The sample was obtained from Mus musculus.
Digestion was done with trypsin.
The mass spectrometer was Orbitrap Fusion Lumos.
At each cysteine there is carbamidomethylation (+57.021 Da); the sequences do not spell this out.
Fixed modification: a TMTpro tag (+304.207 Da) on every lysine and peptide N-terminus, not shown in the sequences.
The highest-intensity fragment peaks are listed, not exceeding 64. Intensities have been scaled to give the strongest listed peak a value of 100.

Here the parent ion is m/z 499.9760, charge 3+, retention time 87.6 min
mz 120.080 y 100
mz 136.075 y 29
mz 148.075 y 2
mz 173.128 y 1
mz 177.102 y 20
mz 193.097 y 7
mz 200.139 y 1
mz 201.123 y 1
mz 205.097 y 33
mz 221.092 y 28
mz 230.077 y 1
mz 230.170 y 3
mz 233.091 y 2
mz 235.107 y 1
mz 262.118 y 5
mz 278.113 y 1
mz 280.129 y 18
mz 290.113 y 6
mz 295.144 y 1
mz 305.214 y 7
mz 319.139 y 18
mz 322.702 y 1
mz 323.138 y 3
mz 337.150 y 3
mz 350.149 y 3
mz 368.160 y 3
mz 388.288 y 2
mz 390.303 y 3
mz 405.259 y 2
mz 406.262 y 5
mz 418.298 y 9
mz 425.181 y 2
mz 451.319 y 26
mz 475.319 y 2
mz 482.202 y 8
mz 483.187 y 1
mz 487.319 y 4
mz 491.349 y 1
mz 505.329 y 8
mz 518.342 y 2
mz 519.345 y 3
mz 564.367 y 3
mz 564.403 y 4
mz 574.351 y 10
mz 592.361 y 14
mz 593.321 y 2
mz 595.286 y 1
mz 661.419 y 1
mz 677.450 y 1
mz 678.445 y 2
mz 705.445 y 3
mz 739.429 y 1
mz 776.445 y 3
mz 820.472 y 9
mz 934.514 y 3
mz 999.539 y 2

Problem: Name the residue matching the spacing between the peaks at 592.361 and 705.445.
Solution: The interval measures 113.084 and matches leucine or isoleucine (L/I), residue mass 113.084.

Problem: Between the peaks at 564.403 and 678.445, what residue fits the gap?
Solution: Observed difference: 114.042. Matching residue: asparagine (N). Residue mass: 114.043.

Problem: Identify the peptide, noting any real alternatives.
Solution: {"LSSLDNLK": "99%"}

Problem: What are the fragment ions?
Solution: 451.319 is y1 | 592.361 is b3 | 574.351 is b3-H2O | 820.472 is b5 | 418.298 is b1 | 505.329 is b2 | 305.214 is intact tag | 564.403 is y2 | 487.319 is b2-H2O | 564.367 is a3 | 934.514 is b6 | 776.445 is y4-NH3 | 390.303 is a1 | 705.445 is b4 | 678.445 is y3 | 661.419 is y3-NH3 | 677.450 is a4